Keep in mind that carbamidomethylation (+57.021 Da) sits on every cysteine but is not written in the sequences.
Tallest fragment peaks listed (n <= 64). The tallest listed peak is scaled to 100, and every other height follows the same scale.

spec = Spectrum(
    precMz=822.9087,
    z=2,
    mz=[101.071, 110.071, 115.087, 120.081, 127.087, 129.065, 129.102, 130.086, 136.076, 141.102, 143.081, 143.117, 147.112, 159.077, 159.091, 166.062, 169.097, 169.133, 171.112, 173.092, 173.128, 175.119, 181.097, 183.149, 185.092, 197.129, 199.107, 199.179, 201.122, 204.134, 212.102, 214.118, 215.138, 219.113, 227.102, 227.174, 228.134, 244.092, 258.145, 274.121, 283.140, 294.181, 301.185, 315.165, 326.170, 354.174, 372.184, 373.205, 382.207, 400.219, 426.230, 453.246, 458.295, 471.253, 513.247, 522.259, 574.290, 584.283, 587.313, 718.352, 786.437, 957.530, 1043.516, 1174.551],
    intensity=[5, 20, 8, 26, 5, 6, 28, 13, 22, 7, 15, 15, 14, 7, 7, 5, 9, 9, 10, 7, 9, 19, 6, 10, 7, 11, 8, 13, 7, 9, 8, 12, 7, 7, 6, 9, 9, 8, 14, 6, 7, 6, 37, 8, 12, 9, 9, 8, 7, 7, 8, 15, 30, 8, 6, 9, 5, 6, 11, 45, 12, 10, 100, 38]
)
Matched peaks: 175.119: y(1); 587.313: y(5); 718.352: y(6); 1043.516: y(9); 522.259: y(9)(2+); 1174.551: y(10); 143.081: b(2); 214.118: b(3); 315.165: b(4); 372.184: b(5); 471.253: b(6); 354.174: b(5)-H2O; 453.246: b(6)-H2O; 584.283: b(7)-H2O; 115.087: a(2); 258.145: internal TGV; 326.170: internal PLD
Shortlist:
1. AAATGVMPLDMPESVR (confident)
Precursor mass error: +1.1 ppm
Bonds covered: 9 of 15
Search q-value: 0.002
Order taken from the database: P8-D10, P12-V15

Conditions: Proteins were subjected to digestion with trypsin. What were the spectra measured on? Q Exactive. Fragment peaks have been charge-reduced to 1+ wherever their charge could be determined.